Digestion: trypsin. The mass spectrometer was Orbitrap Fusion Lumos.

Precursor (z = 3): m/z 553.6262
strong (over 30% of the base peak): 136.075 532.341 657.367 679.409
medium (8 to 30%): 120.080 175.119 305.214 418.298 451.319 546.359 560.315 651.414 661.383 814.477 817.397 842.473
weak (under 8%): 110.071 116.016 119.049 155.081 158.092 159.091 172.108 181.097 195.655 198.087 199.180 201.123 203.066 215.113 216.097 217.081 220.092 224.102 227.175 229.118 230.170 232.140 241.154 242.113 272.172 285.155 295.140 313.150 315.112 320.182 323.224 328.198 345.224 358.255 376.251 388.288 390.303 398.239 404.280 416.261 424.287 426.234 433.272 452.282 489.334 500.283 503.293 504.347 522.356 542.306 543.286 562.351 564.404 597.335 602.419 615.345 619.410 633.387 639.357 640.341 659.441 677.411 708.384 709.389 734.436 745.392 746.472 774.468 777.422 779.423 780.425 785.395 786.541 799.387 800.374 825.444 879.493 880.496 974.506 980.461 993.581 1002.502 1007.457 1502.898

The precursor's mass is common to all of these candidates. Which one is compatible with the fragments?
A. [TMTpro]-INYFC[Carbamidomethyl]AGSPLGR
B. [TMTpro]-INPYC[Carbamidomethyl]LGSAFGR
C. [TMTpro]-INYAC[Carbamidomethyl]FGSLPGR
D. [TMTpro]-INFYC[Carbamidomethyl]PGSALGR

The answer is [TMTpro]-INFYC[Carbamidomethyl]PGSALGR, option D. Match counts for b and y ions: 9 for A, 4 for B, 4 for C and 14 for D.

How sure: 99%
Annotation:
120.08	imm. F
136.08	imm. Y
155.08	int PG
158.09	y1-NH3
175.12	y1
198.09	int GSA-H2O
215.11	y2-NH3
216.10	int GSA
224.10	int PGS-H2O
232.14	y2
242.11	int PGS
305.21	tag ion
313.15	int PGSA
315.11	int C[Carbamidomethyl]PG
320.18	y7-H2O 2+
328.20	y3-NH3
345.22	y3
390.30	a1
416.26	y4
418.30	b1
426.23	int PGSAL
503.29	y5
504.35	a2
532.34	b2
542.31	y6-H2O
543.29	y6-NH3
560.32	y6
639.36	y7-H2O
640.34	y7-NH3
651.41	a3
657.37	y7
679.41	b3
799.39	y8-H2O
800.37	y8-NH3
814.48	a4
817.40	y8
825.44	b4-NH3
842.47	b4
974.51	a5
980.46	y9
1002.50	b5